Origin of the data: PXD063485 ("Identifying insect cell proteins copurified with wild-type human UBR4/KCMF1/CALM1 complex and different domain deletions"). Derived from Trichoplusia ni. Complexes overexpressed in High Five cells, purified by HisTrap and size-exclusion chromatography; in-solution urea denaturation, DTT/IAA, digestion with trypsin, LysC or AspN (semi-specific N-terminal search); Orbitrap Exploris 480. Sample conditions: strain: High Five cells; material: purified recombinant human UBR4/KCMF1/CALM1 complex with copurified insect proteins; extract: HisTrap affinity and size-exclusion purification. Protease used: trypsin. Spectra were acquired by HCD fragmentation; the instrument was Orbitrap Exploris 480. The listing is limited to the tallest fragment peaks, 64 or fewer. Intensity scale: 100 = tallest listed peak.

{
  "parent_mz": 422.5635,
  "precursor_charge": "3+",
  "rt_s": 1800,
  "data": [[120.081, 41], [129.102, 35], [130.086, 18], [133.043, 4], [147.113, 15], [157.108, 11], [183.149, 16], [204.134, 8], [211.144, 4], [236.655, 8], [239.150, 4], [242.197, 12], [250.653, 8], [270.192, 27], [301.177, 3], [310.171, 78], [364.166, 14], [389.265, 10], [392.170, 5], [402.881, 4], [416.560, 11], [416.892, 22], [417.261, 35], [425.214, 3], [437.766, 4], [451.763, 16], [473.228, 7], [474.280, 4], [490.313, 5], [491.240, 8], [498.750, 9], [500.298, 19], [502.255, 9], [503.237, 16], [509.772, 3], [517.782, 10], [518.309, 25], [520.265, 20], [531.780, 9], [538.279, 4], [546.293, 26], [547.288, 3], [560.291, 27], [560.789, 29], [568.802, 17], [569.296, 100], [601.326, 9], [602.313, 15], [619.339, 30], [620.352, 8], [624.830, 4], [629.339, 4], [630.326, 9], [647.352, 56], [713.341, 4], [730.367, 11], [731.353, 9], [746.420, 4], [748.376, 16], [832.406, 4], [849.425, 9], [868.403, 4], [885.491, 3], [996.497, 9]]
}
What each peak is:
ion	m/z
F immonium	120.081
y1-18	129.102
y1-17	130.086
C(cam) immonium	133.043
y1	147.113
y2	204.134
a2	242.197
b4-18(2+)	250.653
b2	270.192
y5(2+)	310.171
y3	364.166
a3	389.265
precursor-18(3+)	416.560
precursor-17(3+)	416.892
b3	417.261
y7(2+)	425.214
b7(2+)	451.763
int(VRC(+57.02)G)	473.228
a4	490.313
y8(2+)	498.750
b4-18	500.298
y4-18	502.255
y4-17	503.237
b4	518.309
y4	520.265
b8(2+)	531.780
y9-18(2+)	546.293
b9(2+)	560.291
b9(2+) iso1	560.789
y5-17	602.313
y5	619.339
b5-18	629.339
b5-17	630.326
b5	647.352
y6-18	730.367
y6-17	731.353
b6	746.420
y6	748.376
y7-17	832.406
y7	849.425
b7-17	885.491
y8	996.497
Top hit: RIFTEVRC(+57.02)GK, 0.99
Share of listed intensity explained: 76%
Backbone bonds with an ion: 8 of 9
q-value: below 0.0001
Protein's organism: Trichoplusia ni
Neutral mass: 1264.669 Da